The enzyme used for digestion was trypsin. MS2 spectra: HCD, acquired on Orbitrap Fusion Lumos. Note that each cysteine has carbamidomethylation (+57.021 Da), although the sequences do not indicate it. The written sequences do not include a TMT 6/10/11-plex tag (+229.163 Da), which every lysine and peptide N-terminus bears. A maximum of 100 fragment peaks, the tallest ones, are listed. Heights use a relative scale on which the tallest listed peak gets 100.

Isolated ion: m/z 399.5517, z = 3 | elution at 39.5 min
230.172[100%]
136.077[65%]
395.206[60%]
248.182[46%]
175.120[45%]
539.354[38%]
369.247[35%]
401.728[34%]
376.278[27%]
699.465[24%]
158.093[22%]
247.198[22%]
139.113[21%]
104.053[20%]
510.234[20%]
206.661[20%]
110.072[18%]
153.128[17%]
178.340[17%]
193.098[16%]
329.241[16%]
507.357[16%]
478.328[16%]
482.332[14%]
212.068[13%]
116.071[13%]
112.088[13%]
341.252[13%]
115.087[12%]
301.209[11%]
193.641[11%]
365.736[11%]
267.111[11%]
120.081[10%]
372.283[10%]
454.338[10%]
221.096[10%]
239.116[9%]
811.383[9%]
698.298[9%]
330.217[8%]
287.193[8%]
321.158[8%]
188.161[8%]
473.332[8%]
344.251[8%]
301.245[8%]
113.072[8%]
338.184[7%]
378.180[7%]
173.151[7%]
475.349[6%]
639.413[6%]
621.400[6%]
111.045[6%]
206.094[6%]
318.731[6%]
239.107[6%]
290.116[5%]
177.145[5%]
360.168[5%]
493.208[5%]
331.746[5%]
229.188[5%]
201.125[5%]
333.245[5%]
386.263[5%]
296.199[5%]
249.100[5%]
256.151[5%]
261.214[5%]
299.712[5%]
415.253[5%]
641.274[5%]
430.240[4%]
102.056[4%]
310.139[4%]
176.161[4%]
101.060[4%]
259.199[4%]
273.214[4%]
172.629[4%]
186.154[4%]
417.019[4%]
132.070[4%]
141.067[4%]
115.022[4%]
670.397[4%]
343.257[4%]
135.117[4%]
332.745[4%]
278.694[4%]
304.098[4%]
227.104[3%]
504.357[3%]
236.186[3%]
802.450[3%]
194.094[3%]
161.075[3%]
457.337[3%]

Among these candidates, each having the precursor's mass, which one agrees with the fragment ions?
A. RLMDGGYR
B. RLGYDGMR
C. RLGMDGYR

RLGMDGYR (C).

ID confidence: secure, 99%
Labelled peaks: imm. M 104.053 | imm. R-NH3 112.088 | imm. Y 136.077 | y1-NH3+ 158.093 | y1+ 175.120 | b1++ 193.641 | whole tag 230.172 | b3++ 278.694 | int. GMD 304.098 | y2-NH3+ 321.158 | y2+ 338.184 | y3-NH3+ 378.180 | y3+ 395.206 | b5++ 401.728 | b6++ 430.240 | b2-NH3+ 482.332 | y4-NH3+ 493.208 | y4+ 510.234 | b3-NH3+ 539.354 | y5+ 641.274 | b4-NH3+ 670.397 | y6+ 698.298 | b5+ 802.450 | y7+ 811.383